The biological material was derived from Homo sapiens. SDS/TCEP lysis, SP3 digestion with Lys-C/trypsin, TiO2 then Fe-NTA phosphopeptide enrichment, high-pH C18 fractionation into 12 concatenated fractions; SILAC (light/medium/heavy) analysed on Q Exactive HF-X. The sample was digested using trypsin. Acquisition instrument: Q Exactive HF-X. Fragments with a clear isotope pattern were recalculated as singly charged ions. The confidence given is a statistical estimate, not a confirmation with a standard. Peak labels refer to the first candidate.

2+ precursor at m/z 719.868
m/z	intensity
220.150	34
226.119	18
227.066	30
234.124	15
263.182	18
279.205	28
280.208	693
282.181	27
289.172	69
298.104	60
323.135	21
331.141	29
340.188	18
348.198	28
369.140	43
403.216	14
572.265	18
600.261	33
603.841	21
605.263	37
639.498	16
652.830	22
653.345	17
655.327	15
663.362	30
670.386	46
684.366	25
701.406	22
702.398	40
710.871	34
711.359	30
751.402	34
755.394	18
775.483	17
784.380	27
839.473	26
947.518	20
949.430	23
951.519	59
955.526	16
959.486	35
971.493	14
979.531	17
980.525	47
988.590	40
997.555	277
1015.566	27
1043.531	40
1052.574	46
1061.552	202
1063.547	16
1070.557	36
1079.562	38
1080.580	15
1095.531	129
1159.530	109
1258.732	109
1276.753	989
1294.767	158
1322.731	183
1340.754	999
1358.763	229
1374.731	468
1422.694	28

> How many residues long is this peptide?
12 residues in total.

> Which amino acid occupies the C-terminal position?
Arginine, symbol R.

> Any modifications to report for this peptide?
Yes, the peptide is modified: a heavy SILAC label on R1, phosphorylation on S3, oxidation on M8 and a heavy SILAC label on R12.

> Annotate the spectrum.
m/z 220.150: b2
m/z 263.182: y2-NH3
m/z 280.208: y2
m/z 289.172: b3-H3PO4
m/z 369.140: b3-H2O
m/z 403.216: b4-H3PO4
m/z 572.265: a5
m/z 600.261: b5
m/z 710.871: precursor-H2O 2+
m/z 711.359: precursor-NH3 2+
m/z 751.402: y6-NH3
m/z 784.380: b7
m/z 839.473: y7
m/z 988.590: y9-CH4SO
m/z 1052.574: y9
m/z 1061.552: b10-H3PO4
m/z 1095.531: b10-CH4SO
m/z 1159.530: b10

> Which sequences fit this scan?
R(+6)GS(ph)NVALM(ox)LDVR(+6) (0.99)

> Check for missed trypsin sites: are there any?
Missed sites: 0.

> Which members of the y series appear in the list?
y2, y7 and y9.

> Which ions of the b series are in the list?
b2, b5, b7 and b10.